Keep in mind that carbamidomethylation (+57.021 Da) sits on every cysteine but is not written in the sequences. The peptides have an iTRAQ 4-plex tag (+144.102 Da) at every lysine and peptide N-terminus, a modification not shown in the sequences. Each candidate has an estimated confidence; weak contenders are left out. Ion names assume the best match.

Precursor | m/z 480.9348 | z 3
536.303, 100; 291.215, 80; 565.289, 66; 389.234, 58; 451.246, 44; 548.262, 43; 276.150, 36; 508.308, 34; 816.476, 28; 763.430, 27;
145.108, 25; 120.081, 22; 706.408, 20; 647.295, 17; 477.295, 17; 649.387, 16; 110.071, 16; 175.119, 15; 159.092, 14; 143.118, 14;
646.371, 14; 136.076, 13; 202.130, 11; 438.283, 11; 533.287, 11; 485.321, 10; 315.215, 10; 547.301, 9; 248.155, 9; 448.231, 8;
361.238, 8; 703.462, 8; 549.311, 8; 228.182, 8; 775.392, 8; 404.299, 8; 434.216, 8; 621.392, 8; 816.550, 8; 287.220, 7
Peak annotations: 536.30 is b3 | 291.22 is y1 | 565.29 is y3 | 389.23 is b2 | 451.25 is y2 | 548.26 is y3-NH3 | 276.15 is b1 | 508.31 is a3 | 763.43 is b6 | 145.11 is intact tag | 120.08 is imm(F) | 706.41 is b5 | 649.39 is b4 | 248.16 is a1 | 361.24 is a2 | 775.39 is y6-NH3 | 434.22 is y2-NH3 | 621.39 is a4
Best candidate: MIFLGGINCK
Confidence in the match: toss-up
Alternative assignments: MIFIGGINCK (toss-up)
Measured neutral mass: 1439.783 Da

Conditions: In terms of species, the sample is from Mus musculus. Recorded for this sample: material: sperm; itraq mix: Cmtm4 knockout and wild type. Digested with trypsin. Data acquired on Q Exactive.